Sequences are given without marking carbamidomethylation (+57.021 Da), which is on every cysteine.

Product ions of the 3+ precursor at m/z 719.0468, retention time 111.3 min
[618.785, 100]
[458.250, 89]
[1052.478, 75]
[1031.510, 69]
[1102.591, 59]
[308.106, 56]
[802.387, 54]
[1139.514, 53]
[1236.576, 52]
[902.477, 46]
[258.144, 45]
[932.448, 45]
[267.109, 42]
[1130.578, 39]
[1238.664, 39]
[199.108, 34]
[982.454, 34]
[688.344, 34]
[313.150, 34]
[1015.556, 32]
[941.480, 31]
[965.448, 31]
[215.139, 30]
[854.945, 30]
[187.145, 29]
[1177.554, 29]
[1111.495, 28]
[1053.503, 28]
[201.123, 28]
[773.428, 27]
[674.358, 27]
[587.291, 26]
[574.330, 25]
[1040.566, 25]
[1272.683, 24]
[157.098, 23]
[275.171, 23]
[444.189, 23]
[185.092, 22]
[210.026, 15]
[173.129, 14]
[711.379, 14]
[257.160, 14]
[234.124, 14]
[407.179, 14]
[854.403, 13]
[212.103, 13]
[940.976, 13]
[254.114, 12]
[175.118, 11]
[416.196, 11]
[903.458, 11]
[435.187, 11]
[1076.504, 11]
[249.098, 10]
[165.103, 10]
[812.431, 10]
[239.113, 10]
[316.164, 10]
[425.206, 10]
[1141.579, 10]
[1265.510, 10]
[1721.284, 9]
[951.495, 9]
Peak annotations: 275.17 is y2 +QK, 674.36 is y6, 773.43 is y7 +V, 902.48 is y8 +E, 1015.56 is y9 +L, 1102.59 is y10 +S, 1272.68 is y12 +GI, 267.11 is b2 +HE, 940.98 is b18++, 257.16 is y2-H2O, 258.14 is y2-NH3, 249.10 is b2-H2O, 239.11 is a2
Best candidate: HEKNGAFVGISLEVGRADQK 0.90
Monoisotopic mass: 2154.1182 Da
Mass error: +0.2 ppm
Backbone bonds with an ion: 8 of 19
Stretches of unproven order: H1-E2, K3-V8, G9-I10, G15-D18, Q19-K20

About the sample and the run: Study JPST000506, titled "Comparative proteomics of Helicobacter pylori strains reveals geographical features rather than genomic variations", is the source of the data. Sample conditions: organism: Helicobacter pylori. Protease for the digest: trypsin.